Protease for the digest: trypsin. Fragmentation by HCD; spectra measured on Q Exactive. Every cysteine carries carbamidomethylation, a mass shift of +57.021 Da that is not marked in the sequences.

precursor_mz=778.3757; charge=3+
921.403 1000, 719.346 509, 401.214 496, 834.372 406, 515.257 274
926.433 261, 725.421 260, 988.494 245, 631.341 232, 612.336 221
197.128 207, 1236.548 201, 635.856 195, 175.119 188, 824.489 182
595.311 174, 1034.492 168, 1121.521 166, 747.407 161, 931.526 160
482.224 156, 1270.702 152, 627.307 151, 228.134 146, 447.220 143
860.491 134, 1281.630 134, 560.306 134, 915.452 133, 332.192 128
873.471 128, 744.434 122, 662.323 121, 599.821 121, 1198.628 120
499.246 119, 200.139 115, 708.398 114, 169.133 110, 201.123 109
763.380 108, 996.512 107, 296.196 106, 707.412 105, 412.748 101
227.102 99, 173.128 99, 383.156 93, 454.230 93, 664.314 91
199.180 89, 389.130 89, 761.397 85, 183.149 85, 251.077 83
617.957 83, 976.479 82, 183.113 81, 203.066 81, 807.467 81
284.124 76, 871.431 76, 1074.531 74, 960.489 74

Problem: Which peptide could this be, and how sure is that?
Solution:
1. QVGDVILVDSADSLSDGFNPER (very likely, 90%)

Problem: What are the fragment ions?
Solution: 173.13 int. SL-CO; 175.12 y(1); 183.11 int. SL-H2O; 200.14 a(2); 201.12 int. SL; 203.07 int. DS; 227.10 int. PE; 228.13 b(2); 383.16 b(4)-NH3; 389.13 int. DSAD; 401.21 y(3); 482.22 b(5)-NH3; 499.25 b(5); 515.26 y(4); 595.31 b(6)-NH3; 612.34 b(6); 662.32 y(5); 707.41 b(7)-H2O; 708.40 b(7)-NH3; 719.35 y(6); 725.42 b(7); 807.47 b(8)-NH3; 824.49 b(8); 834.37 y(7); 921.40 y(8); 1034.49 y(9); 1121.52 y(10); 1236.55 y(11); 1281.63 b(13)-H2O

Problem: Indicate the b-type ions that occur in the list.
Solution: b2, b5, b6, b7 and b8.

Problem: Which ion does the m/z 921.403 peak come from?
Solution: Identity of m/z 921.403: y(8) - the last 8 residues (SDGFNPER), charge 1+.

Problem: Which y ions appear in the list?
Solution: y1, y3, y4, y5, y6, y7, y8, y9, y10 and y11.